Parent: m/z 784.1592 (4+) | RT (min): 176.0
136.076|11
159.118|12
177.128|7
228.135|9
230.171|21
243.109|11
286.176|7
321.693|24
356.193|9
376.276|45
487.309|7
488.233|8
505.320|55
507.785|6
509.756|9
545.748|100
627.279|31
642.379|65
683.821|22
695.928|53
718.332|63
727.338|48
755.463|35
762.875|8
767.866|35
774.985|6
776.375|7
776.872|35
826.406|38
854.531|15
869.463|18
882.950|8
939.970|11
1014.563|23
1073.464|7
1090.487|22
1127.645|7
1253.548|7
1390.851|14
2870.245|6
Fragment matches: no assignments
Suggested sequence: unassigned

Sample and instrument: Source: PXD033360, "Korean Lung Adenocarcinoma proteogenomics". The sample derives from Homo sapiens. Sample details: material: lung tissue; clinical group: never-smoker lung adenocarcinoma without EGFR or ALK alteration; extract: tryptic peptides, high-pH reversed-phase fraction, global proteome; fraction: 16. Peptides were generated by digestion with trypsin. Peptides were fragmented with HCD and the spectra were recorded on Q Exactive.